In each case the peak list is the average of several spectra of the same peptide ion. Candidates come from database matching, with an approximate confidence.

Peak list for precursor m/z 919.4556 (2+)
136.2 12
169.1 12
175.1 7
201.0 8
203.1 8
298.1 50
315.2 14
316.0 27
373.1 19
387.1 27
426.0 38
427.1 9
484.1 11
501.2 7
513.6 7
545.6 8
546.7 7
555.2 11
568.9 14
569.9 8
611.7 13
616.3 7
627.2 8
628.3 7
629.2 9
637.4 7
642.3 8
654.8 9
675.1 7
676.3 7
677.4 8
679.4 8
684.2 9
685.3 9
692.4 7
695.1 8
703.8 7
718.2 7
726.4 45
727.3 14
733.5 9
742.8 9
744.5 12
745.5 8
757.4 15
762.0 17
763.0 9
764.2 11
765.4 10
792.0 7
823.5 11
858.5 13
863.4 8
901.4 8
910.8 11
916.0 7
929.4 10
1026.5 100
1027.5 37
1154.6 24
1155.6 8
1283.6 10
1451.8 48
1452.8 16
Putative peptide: (+42.01)-ASDAPAEQPATQQKPTR
Confidence in the match: 0.99
Mods: acetylation on the N-terminus
Explained intensity: 60%
Backbone bonds with an ion: 14 of 16
Matched peaks:
175.1: y1
373.1: y3
501.2: y4
757.4: y6
858.5: y7
929.4: y8
1026.5: y9
1154.6: y10
1283.6: y11
642.3: y11(2+)
1451.8: y13
726.4: y13(2+)
762.0: y14(2+)
863.4: y16(2+)
201.0: b2
316.0: b3
387.1: b4
484.1: b5
555.2: b6
684.2: b7
733.5: b14(2+)
568.9: y10-H2O(2+)
298.1: b3-H2O
1027.5: y9+i
1155.6: y10+i
1452.8: y13+i

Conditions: Material from Zea mays was analysed. Which fragmentation method? HCD. The fragment scans are low resolution (about ±0.5 m/z).